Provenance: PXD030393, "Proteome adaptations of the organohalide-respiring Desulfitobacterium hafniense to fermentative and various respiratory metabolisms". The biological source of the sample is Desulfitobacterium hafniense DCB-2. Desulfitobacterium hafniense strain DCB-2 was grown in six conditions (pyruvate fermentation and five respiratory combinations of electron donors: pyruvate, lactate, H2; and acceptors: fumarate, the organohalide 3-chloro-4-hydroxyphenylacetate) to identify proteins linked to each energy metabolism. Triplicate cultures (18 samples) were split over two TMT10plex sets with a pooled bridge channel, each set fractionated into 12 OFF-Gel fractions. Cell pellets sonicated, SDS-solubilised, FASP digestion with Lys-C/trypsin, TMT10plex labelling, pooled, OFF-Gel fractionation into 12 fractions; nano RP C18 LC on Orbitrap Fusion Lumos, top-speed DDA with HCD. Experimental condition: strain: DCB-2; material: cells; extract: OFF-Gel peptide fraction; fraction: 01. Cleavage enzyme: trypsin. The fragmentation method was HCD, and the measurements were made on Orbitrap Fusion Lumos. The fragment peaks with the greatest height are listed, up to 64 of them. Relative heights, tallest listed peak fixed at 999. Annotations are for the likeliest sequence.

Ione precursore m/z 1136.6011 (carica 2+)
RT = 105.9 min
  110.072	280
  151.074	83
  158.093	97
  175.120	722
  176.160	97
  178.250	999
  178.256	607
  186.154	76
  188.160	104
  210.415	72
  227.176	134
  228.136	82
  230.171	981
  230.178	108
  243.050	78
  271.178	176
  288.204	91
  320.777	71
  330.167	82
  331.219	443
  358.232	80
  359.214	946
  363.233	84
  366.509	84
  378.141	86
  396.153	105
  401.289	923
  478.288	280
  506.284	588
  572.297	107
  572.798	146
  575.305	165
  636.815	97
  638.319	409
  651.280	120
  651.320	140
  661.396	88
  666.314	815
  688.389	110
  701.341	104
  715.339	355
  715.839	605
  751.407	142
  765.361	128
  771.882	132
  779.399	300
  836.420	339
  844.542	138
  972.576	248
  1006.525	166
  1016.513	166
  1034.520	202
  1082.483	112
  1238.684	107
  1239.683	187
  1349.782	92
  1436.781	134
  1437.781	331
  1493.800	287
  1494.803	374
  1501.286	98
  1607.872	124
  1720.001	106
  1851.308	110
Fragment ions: 175.120 (y1), 288.204 (y2), 401.289 (y3), 972.576 (y8), 1238.684 (y10), 1436.781 (y12), 1493.800 (y13), 359.214 (b1), 506.284 (b2), 666.314 (b3), 779.399 (b4), 836.420 (b5), 1034.520 (b7), 715.339 (b10²⁺), 771.882 (b11²⁺), 158.093 (y1-NH3), 271.178 (y2-NH3), 1016.513 (b7-H2O), 331.219 (a1), 478.288 (a2), 638.319 (a3), 751.407 (a4), 1006.525 (a7), 227.176 (internal II), 330.167 (internal ITD), 378.141 (internal HEE-H2O), 396.153 (internal HEE), 110.072 (H immonium), 230.171 (intact tag), 715.839 (b10²⁺ iso1), 1494.803 (y13 iso1)
Best candidate: [TMT6plex]-EFC[Carbamidomethyl]LGPTHEEIITDLIR
Conf.: 99%
Modified residues: a TMT 6/10/11-plex tag on the N-terminus and carbamidomethylation on C3 | Explained intensity: 68% | Source protein: Proline--tRNA ligase (proS, B8FR28) | Organism: Desulfitobacterium hafniense | Neutral mass: 2271.188 Da